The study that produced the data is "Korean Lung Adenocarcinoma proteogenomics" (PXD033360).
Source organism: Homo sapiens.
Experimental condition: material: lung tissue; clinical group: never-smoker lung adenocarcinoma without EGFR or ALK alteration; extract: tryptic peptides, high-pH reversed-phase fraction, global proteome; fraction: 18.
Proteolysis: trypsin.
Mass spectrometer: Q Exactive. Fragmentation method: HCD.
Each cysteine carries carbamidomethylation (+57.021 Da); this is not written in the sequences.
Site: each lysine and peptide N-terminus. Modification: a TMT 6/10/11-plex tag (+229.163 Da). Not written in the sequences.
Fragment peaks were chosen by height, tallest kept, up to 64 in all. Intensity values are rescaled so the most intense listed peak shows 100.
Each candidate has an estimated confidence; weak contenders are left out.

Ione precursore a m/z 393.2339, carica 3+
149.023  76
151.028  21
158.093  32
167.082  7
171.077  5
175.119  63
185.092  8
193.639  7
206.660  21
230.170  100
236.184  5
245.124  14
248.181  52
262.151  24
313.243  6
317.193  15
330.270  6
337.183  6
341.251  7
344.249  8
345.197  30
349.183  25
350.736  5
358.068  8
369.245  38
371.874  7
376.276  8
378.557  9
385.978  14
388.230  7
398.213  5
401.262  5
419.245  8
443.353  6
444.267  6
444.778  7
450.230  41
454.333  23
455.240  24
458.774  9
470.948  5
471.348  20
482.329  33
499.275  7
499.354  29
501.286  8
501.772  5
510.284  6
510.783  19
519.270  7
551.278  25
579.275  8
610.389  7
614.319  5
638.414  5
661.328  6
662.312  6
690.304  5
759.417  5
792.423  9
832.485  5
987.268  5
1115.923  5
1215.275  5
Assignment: RLQTTSSR (confidence 99%)
Modifications: only the fixed ones
Theoretical neutral mass: 1176.6778 Da
Backbone bonds with an ion: 7 of 7
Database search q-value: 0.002
Protein: GRAM domain-containing protein 4 (GRAMD4, Q6IC98)
Location: 413-420
Organism: Homo sapiens
Precursor neutral mass: 1176.680 Da
Fragment matches: 158.09 = y1-NH3, 175.12 = y1, 193.64 = b1++, 230.17 = cleaved tag, 245.12 = y2-NH3, 262.15 = y2, 349.18 = y3, 450.23 = y4, 458.77 = b6++, 482.33 = b2-NH3, 499.35 = b2, 551.28 = y5, 610.39 = b3-NH3, 661.33 = y6-H2O, 662.31 = y6-NH3, 792.42 = y7